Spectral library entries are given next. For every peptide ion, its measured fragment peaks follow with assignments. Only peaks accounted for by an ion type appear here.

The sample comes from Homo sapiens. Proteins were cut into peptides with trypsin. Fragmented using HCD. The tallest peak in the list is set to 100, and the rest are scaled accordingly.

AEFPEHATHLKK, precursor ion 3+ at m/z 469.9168
110.071;4 [immonium H]
120.081;43 [immonium F]
129.102;28 [y1-H2O]
130.086;10 [y1-NH3]
147.113;20 [y1]
173.092;100 [a2]
201.087;98 [b2]
217.133;4 [internal FP-CO]
245.129;2 [internal FP]
249.098;2 [internal EH-H2O]
257.198;3 [y2-H2O]
267.107;2 [internal EH]
275.207;11 [y2]
348.155;9 [b3]
356.158;3 [b6 2+]
374.169;4 [internal EFP]
388.291;5 [y3]
530.798;12 [y9 2+]
604.330;13 [y10 2+]
697.434;10 [y6]
834.496;12 [y7]
963.534;3 [y8]
Confidence: near certain, 99%

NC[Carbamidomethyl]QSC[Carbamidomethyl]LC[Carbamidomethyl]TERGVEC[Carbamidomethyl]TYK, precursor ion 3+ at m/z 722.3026
101.072;11 [immonium Q]
129.103;12 [y1-H2O]
130.087;10 [y1-NH3]
133.044;14 [immonium C(cam)]
136.077;14 [immonium Y]
147.113;19 [y1]
246.128;21 [internal C[Carbamidomethyl]L-CO]
247.086;8 [a2]
258.054;9 [b2-NH3]
274.123;10 [internal C[Carbamidomethyl]L]
275.082;40 [b2]
289.100;4 [internal C[Carbamidomethyl]Q]
310.176;8 [y2]
403.141;10 [b3]
571.256;11 [y4]
621.798;11 [y10 2+]
684.284;18 [y16 3+]
700.295;6 [y5]
701.809;39 [y11 2+]
716.623;3 [prec-NH3 3+]
758.350;30 [y12 2+]
838.369;32 [y13 2+]
856.386;3 [y7]
873.367;3 [y14-NH3 2+]
881.884;100 [y14 2+]
936.899;9 [y15-H2O 2+]
937.403;35 [y15-NH3 2+]
945.913;58 [y15 2+]
Confidence: near certain, 99%

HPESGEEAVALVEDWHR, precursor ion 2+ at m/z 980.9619
110.072;15 [immonium H]
175.119;18 [y1]
199.109;4 [internal PE-CO]
217.108;7 [b2-H2O]
227.103;7 [internal PE]
235.119;68 [b2]
274.104;2 [internal ESG]
312.178;4 [y2]
314.135;4 [internal PES]
324.146;5 [internal WH]
346.151;100 [b3-H2O]
364.161;2 [b3]
403.145;2 [internal ESGE]
433.183;4 [b4-H2O]
481.230;2 [y3-NH3]
498.258;67 [y3]
500.198;5 [internal PESGE]
596.262;2 [y4-NH3]
613.285;14 [y4]
619.247;4 [b6-H2O]
629.241;4 [internal PESGEE]
637.258;2 [b6]
742.327;10 [y5]
748.289;4 [b7-H2O]
819.328;3 [b8-H2O]
841.395;12 [y6]
912.434;7 [y16 2+]
918.394;4 [b9-H2O]
936.410;3 [b9]
954.478;14 [y7]
971.957;74 [prec-H2O 2+]
989.434;3 [b10-H2O]
1007.451;2 [b10]
1025.517;31 [y8]
1102.516;2 [b11-H2O]
1124.586;12 [y9]
1195.623;12 [y10]
1324.669;7 [y11]
1330.632;2 [b13-H2O]
1445.657;11 [b14-H2O]
1510.738;5 [y13]
1511.729;6 [y13 M+1]
1579.750;3 [y14-H2O]
1580.745;3 [y14-NH3]
1597.765;30 [y14]
1708.785;4 [y15-H2O]
1726.808;9 [y15]
1823.861;2 [y16]
Confidence: near certain, 99%

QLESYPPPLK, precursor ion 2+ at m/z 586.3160
129.101;5 [y1-H2O]
130.085;6 [y1-NH3]
136.075;11 [immonium Y]
147.112;10 [y1]
183.148;5 [internal PL-CO]
189.086;1 [internal ES-CO]
195.111;4 [internal PP]
199.070;12 [internal ES-H2O]
211.142;3 [internal PL]
214.153;15 [a2]
217.080;5 [internal ES]
224.137;17 [b2-H2O]
225.121;20 [b2-NH3]
242.149;4 [b2]
260.195;3 [y2]
276.179;2 [y5 2+]
308.193;4 [internal PPL]
339.236;2 [y3-H2O]
353.178;7 [b3-H2O]
354.161;8 [b3-NH3]
357.246;25 [y3]
371.188;4 [b3]
405.247;9 [internal PPPL]
436.289;8 [y4-H2O]
440.209;5 [b4-H2O]
441.196;6 [b4-NH3]
454.298;52 [y4]
551.350;100 [y5]
577.312;20 [prec-H2O 2+]
603.272;16 [b5-H2O]
700.324;5 [b6-H2O]
714.413;8 [y6]
801.443;11 [y7]
912.477;3 [y8-H2O]
930.484;18 [y8]
Confidence: near certain, 99%